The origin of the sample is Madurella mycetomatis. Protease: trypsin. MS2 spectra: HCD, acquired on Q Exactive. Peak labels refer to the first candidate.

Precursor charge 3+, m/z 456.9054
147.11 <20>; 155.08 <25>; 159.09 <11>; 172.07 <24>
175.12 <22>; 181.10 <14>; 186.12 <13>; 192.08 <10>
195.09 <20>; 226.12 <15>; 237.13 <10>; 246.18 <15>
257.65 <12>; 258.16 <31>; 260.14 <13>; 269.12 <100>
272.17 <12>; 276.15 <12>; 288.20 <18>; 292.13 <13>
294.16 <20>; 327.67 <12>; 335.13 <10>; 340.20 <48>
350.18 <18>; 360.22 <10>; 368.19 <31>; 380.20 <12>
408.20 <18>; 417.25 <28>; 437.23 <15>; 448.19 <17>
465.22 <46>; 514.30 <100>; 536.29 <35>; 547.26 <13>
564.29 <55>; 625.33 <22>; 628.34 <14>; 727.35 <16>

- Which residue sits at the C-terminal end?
  Lysine (K)

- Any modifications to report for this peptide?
  No, none to report.

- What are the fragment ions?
  147.11: y1+ | 246.18: y2+ | 360.22: y3+ | 417.25: y4+ | 514.30: y5+ | 257.65: y5++ | 172.07: b2+ | 408.20: b4+ | 465.22: b5+ | 564.29: b6+ | 727.35: b7+ | 625.33: y6-NH3+ | 448.19: b5-NH3+ | 547.26: b6-NH3+ | 380.20: a4+ | 437.23: a5+ | 536.29: a6+ | 155.08: int. PG | 195.09: int. HG | 226.12: int. QP | 237.13: int. VH | 269.12: int. PGN | 294.16: int. VHG | 368.19: int. PGNV

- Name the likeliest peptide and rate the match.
  1. GNVHGVYQPGNVK: almost certain

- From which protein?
  Fructose-bisphosphate aldolase (MMYC01_201349, G0Z837), residues 225 to 237.

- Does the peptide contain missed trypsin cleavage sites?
  No missed sites.

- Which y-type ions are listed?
  y1, y2, y3, y4 and y5.

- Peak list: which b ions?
  b2, b4, b5, b6 and b7.